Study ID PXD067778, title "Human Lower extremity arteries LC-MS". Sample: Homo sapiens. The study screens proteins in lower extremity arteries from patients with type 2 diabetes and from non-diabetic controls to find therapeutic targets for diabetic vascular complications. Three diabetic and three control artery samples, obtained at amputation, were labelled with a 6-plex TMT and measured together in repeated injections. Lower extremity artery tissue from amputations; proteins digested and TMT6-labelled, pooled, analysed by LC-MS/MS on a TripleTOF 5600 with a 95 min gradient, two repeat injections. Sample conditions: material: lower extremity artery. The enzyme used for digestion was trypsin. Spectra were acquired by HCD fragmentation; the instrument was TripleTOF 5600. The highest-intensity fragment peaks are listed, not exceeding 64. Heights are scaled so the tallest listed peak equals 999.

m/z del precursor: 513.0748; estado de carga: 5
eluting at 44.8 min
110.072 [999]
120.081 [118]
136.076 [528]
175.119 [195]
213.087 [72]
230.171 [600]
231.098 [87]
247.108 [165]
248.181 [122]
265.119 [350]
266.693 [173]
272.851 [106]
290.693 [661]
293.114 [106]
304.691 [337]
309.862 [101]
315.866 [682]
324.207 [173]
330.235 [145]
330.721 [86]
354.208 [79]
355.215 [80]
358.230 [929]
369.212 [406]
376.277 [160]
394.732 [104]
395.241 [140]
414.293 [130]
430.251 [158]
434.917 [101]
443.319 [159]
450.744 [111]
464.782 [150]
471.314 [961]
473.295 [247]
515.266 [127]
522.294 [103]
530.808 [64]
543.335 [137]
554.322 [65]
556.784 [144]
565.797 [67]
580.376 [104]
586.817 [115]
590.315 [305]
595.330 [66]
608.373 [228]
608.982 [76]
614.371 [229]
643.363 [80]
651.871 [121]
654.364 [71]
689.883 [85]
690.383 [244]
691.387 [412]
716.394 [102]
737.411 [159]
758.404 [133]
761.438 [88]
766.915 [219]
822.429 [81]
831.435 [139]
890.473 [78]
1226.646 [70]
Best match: [+229.1629]-QLHEYETELEDERK[+229.1629]QR
Certainty: 99%
Chemical formula: C104[13C]8H179N29[15N]2O37; Explained intensity: 70%; Backbone bonds with an ion: 14 of 15; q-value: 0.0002; Source protein: Myosin-11 (MYH11, P35749); Location: 1597-1612; Observed mass: 2560.338 Da; Residues the ladder does not order: K14-Q15
Peak identities: 110.072: H immonium, 136.076: Y immonium, 175.119: y1, 213.087: int(ET-H2O), 230.171: tag ion, 231.098: int(ET), 265.119: int(EY-CO), 272.851: y4^3, 293.114: int(EY), 304.691: b3^2, 315.866: y5^3, 330.235: a1, 330.721: y3^2, 354.208: y6^3, 358.230: b1, 369.212: b4^2, 434.917: y8^3, 443.319: a2, 450.744: b5^2, 464.782: y5-NH3^2, 471.314: b2, 473.295: y5^2, 515.266: b6^2, 522.294: y6-NH3^2, 530.808: y6^2, 556.784: b7-H2O^2, 580.376: a3, 586.817: y7-NH3^2, 595.330: y7^2, 608.373: b3, 608.982: y12^3, 643.363: y8-NH3^2, 651.871: y8^2, 716.394: y9^2, 737.411: b4, 758.404: y10-NH3^2, 766.915: y10^2, 822.429: y11-H2O^2, 831.435: y11^2